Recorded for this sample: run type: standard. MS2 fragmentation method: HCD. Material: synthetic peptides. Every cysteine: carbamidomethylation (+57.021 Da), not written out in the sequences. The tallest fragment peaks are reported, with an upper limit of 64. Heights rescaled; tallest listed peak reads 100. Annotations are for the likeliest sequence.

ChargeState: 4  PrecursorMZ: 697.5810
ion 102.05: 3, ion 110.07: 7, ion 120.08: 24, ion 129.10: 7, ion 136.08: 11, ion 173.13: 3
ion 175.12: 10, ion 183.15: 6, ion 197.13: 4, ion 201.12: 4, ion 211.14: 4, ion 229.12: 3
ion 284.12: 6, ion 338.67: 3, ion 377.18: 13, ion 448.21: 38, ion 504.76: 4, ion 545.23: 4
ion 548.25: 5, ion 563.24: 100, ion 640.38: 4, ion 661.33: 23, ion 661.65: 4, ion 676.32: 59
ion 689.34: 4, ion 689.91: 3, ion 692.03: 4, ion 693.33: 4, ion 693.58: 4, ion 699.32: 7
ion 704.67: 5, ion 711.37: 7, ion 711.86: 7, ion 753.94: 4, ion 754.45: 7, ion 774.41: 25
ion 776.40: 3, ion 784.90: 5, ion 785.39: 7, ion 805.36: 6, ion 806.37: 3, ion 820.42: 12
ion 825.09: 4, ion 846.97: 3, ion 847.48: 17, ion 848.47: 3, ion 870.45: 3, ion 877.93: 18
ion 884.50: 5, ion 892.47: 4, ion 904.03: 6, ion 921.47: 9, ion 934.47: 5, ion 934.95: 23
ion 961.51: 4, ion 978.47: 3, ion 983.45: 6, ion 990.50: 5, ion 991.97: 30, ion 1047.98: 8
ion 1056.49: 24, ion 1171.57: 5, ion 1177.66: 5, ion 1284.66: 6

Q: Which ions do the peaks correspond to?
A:
* 175.12 = y1 +R
* 377.18 = y3 +SD
* 448.21 = y4 +A
* 563.24 = y5 +D
* 676.32 = y6 +L
* 338.67 = y6(2+)
* 805.36 = y7 +E
* 548.25 = b4
* 661.33 = b5 +L
* 774.41 = b6 +I
* 921.47 = b7 +F
* 504.76 = b8(2+) +S
* 1171.57 = b9 +Y
* 1284.66 = b10 +L
* 711.37 = b11(2+) +H
* 784.90 = b12(2+) +F
* 820.42 = b13(2+) +A
* 877.93 = b14(2+) +D
* 934.95 = b15(2+) +N
* 991.97 = b16(2+) +N
* 661.65 = b16(3+)
* 1056.49 = b17(2+) +E
* 704.67 = b17(3+)
* 545.23 = y5-H2O
* 990.50 = b8-H2O
* 983.45 = b16-NH3(2+)
* 1047.98 = b17-NH3(2+)
* 693.33 = precursor-NH3(4+)
* 201.12 = int. LD-CO
* 229.12 = int. LD
* 102.05 = immonium E
* 110.07 = immonium H
* 120.08 = immonium F
* 136.08 = immonium Y
* 693.58 = precursor-NH3(4+) 13C
* 711.86 = b11(2+) 13C
* 785.39 = b12(2+) 13C

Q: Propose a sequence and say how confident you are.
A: DRFELIFSYLHFADNNELDASDR
Est. probability: 99%